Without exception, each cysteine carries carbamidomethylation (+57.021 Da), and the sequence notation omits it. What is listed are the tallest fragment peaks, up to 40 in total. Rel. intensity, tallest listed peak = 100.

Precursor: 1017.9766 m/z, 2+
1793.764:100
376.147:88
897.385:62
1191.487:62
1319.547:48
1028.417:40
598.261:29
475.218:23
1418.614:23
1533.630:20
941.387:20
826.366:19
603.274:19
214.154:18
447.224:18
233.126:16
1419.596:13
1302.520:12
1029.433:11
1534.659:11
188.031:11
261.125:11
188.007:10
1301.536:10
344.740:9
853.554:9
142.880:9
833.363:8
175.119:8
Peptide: KIPYDVQYSDIDYMER (0.99)
Mods: none | Backbone bonds with an ion: 10 of 15 | From protein: Sucrase-isomaltase, intestinal (Mgam, A0A571BF69) | Precursor neutral mass: 2033.939 Da | Order taken from the database: K1-I2, P3-Y4, I11-D12, Y13-E15
Fragment ions: 175.119 is y_1; 598.261 is y_4; 826.366 is y_6; 941.387 is y_7; 1028.417 is y_8; 1191.487 is y_9; 1319.547 is y_10; 1418.614 is y_11; 1533.630 is y_12; 1793.764 is y_14; 897.385 is y_14(2+); 1301.536 is y_10-H2O; 1302.520 is y_10-NH3; 376.147 is int. PYD; 475.218 is int. PYDV; 603.274 is int. PYDVQ

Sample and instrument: Experimental condition: strain: C57BL/6J; material: feces; treatment: 20% casein protein diet. The protease here was trypsin. Fragment spectra were generated by HCD and measured on Q Exactive HF.